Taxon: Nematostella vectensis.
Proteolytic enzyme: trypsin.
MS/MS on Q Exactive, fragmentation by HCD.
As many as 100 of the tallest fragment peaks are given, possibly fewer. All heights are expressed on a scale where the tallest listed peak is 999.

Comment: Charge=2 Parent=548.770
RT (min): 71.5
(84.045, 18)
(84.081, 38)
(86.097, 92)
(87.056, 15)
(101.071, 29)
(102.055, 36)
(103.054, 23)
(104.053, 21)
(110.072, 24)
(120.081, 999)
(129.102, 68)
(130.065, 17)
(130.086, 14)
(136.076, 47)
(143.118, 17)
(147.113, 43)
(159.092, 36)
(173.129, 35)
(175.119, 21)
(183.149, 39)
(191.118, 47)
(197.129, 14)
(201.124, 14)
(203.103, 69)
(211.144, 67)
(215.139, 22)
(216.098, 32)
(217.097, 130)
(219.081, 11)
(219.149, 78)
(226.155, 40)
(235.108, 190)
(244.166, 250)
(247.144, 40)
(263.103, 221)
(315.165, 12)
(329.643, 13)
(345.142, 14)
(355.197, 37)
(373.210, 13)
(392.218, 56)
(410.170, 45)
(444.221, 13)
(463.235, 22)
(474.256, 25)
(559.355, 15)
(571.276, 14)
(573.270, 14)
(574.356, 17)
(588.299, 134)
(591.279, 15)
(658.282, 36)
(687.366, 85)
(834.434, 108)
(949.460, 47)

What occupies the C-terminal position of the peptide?
Lysine, K.

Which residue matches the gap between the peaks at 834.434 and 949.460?
Measured gap 115.026 versus residue mass 115.027: a match to aspartate (D).

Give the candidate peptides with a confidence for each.
FDFVNTEPK (confidence 99%)

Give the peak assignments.
120.081 is immonium F, 244.166 is y2, 263.103 is b2, 235.108 is a2, 588.299 is y5, 834.434 is y7, 687.366 is y6, 219.149 is internal-FV-CO, 129.102 is y1-H2O, 949.460 is y8, 410.170 is b3, 147.113 is y1, 226.155 is y2-H2O, 247.144 is internal-FV, 84.081 is immonium K-NH3, 355.197 is y3-H2O, 102.055 is immonium E, 216.098 is internal-NT, 474.256 is y4, 84.045 is immonium E-H2O, 87.056 is immonium N, 571.276 is y5-NH3, 345.142 is internal-NTE, 130.086 is y1-NH3, 373.210 is y3, 315.165 is internal-VNT

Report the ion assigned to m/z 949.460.
Peak m/z 949.460 -> y8: the last 8 residues (DFVNTEPK), charge 1+.

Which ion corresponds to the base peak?
That's immonium F at m/z 120.081, in other words the immonium ion of phenylalanine.